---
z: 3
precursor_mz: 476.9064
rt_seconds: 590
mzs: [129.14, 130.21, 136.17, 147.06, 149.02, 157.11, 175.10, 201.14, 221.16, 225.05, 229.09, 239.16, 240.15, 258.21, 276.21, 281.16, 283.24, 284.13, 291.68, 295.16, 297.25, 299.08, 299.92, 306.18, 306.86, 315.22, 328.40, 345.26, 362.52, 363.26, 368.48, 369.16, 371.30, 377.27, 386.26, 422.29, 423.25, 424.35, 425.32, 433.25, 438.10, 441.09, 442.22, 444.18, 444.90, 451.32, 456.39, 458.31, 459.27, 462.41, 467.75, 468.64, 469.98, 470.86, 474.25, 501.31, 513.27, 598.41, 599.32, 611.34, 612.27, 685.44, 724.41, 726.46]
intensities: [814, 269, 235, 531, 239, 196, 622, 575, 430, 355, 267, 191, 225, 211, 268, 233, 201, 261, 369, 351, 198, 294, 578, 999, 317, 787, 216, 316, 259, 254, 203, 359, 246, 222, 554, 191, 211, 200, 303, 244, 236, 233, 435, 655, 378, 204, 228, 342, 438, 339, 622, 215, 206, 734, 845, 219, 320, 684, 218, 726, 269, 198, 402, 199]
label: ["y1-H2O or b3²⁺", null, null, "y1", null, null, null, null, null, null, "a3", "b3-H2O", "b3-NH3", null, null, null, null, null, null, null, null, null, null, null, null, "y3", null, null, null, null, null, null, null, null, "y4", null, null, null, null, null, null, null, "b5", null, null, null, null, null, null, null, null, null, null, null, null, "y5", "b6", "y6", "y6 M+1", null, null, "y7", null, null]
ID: KGAANASGSSPDAPAK
Assignment confidence: 99%
Modifications: none
Precursor error: -2.2 ppm
Cleavages seen: 8 of 15
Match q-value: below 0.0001
Species: Homo sapiens
Residues whose order the peaks leave open: K1-N5, S7-S9, P14-A15

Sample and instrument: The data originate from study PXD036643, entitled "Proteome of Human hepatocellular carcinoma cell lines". Sample origin: Homo sapiens. Sample details: run type: fraction series; strain: HCCLM3; material: cultured cells; health: hepatocellular carcinoma; medium: DMEM with 10% fetal bovine serum; extract: whole-cell lysate tryptic peptides, high-pH reversed-phase fractionated; fraction: 1. Protein cleavage by trypsin. Recorded with HCD fragmentation (instrument: Q Exactive HF). MS2 resolution: low (0.5 m/z tolerance).